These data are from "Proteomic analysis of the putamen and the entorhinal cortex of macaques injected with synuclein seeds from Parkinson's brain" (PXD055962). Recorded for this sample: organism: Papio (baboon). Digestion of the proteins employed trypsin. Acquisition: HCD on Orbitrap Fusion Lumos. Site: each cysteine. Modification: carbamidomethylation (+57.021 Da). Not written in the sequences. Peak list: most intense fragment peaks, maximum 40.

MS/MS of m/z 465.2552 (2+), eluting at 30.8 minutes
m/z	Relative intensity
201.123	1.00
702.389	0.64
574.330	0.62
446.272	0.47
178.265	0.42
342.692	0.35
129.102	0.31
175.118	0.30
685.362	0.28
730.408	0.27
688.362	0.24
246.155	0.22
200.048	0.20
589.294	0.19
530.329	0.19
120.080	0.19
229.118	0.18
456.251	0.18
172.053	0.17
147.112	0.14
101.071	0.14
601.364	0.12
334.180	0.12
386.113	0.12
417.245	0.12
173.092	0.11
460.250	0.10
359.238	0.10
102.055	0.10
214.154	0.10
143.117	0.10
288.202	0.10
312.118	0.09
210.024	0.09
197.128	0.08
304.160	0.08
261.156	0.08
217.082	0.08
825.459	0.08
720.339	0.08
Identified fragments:
* 175.118 = y1 +R
* 246.155 = y2 +A
* 460.250 = y4 +DV
* 589.294 = y5 +E
* 688.362 = y6 +V
* 101.071 = a1
* 214.154 = a2
* 456.251 = precursor-H2O²⁺
* 102.055 = imm(E)
Top candidate: QLVEDVAR 0.99
PTMs: none; Elemental formula: C39H68N12O14; Precursor error: -2.1 ppm; Backbone bonds with an ion: 5 of 7; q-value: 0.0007; Stretches of unproven order: Q1-L2, D5-V6